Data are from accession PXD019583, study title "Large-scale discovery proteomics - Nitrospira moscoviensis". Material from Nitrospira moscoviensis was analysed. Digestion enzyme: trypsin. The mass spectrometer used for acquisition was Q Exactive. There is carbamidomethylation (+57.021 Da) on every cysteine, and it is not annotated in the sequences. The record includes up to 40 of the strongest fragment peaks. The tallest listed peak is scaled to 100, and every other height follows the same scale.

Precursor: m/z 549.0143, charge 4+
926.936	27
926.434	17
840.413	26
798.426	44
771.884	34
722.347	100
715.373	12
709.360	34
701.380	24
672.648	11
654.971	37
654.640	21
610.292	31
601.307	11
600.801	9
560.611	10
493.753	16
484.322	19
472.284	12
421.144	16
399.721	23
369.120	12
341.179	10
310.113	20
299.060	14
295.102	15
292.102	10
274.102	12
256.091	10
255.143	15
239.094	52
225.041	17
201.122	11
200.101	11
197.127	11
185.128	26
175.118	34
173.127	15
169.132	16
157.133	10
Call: AAAQGDHVGWVDRDNELSPR 90%
Chemical formula: C92H141N31O32
Precursor mass error: -3.6 ppm
Bonds covered: 9 of 19
From protein: Novel STAND NTPase 5 domain-containing protein (NITMOv2_0746, A0A0K2G995)
Location: 389-408
Measured neutral mass: 2192.028 Da
Assignments:
m/z 175.118: y1
m/z 255.143: y2-NH3
m/z 310.113: int GDH
m/z 472.284: y4
m/z 493.753: y8^2
m/z 560.611: y14^3
m/z 600.801: y10^2
m/z 601.307: y10^2 iso1
m/z 715.373: y6
m/z 722.347: y12^2
m/z 771.884: y13^2
m/z 840.413: y14^2
m/z 926.434: y16^2
m/z 926.936: y16^2 iso1